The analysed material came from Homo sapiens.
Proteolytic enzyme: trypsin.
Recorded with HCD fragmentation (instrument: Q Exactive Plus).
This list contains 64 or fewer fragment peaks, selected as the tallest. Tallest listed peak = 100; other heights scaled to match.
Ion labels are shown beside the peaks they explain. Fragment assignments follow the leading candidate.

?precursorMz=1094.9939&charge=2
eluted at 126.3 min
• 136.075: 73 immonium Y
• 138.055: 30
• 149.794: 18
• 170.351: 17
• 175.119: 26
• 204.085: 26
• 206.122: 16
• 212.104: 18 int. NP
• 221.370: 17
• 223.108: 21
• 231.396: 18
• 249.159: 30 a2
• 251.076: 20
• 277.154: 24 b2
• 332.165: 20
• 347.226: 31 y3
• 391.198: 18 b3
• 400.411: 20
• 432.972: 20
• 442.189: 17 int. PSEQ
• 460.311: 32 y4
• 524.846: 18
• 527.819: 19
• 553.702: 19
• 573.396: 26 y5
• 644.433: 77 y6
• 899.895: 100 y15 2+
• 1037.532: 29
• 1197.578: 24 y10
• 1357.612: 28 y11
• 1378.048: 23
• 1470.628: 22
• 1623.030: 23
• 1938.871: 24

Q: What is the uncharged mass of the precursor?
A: The value is 2187.973 Da, the product of (m/z − 1.00728) and 2.

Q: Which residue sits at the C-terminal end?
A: K (lysine).

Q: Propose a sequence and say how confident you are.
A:
#1 IYNPSEQC(cam)C(cam)YDDAILSLK	very high, 99%

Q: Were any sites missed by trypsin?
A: The peptide contains none.

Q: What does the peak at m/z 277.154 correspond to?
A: The peak at m/z 277.154 comes from b2, that is, the first 2 residues (IY), charge 1+.